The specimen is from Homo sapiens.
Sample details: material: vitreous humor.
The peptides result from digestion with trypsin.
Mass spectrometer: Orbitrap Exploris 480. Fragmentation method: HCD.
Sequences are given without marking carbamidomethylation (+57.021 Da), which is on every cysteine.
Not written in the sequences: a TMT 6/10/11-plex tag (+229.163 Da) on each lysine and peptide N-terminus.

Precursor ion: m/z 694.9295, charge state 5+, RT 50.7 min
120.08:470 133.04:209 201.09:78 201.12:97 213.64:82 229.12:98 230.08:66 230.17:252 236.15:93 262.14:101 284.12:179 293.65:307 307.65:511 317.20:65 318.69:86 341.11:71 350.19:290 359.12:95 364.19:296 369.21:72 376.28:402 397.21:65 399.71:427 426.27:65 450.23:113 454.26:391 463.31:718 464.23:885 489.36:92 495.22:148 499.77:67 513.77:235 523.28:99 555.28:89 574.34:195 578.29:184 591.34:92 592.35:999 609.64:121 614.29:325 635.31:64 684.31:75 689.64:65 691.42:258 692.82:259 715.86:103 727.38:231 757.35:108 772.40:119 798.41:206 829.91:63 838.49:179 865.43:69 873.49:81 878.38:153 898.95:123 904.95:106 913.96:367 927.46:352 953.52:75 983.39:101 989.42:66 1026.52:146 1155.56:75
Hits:
1) SHCIAEVENDEMPADLPSLAADFVESK and a calcium ion in place of two protons (+37.947 Da), position not fixed by the fragments 90%
Protein match: Albumin (ALB, P02768); Protein positions: 311-337; Species: Homo sapiens; Measured neutral mass: 3469.611 Da
Identified fragments:
592.35 → y(3)
464.23 → b(6)++
463.31 → y(2)
307.65 → b(3)++
120.08 → imm(F)
399.71 → b(5)++
376.28 → y(1)
454.26 → b(2)
913.96 → y(15)++
927.46 → b(6)
614.29 → b(3)
364.19 → b(4)++
692.82 → b(10)++
691.42 → y(4)
230.17 → whole tag
513.77 → b(7)++
727.38 → b(4)
133.04 → imm(C(cam))
798.41 → b(5)
574.34 → y(3)-H2O
578.29 → b(8)++
838.49 → y(5)
1026.52 → b(7)
904.95 → y(15)-H2O++
983.39 → b(15)++
229.12 → internal-EV
201.12 → internal-SL
359.12 → internal-END
555.28 → internal-PSLAAD
201.09 → internal-AE
953.52 → y(6)
1155.56 → b(8)
684.31 → b(10)-NH3++
369.21 → internal-PSLA
341.11 → internal-END-H2O
865.43 → y(14)++
230.08 → internal-ND
317.20 → b(1)
426.27 → a(2)
635.31 → b(9)++
829.91 → y(13)++